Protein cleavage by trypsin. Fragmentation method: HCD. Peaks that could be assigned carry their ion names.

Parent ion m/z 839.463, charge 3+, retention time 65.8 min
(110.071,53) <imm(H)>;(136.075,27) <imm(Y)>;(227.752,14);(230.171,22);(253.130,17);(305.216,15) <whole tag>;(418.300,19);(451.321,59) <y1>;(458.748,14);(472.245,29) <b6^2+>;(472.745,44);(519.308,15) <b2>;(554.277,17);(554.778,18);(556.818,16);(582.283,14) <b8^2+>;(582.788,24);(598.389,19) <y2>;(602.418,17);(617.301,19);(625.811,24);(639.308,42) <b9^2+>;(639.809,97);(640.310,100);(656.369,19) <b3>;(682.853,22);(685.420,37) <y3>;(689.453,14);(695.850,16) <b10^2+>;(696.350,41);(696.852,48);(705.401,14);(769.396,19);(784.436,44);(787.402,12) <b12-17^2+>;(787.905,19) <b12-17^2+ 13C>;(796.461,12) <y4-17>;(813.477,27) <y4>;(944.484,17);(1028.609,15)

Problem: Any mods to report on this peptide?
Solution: Modified: yes (a TMTpro tag on the N-terminus and a TMTpro tag on K17).

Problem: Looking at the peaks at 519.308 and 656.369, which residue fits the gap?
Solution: Delta = 137.061; match: histidine (H) (residue mass 137.059).

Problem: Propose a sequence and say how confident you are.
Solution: (tmtpro)-VDHTGEYGNLVTIQSFK(tmtpro)
Probability: 99%
Could also be: -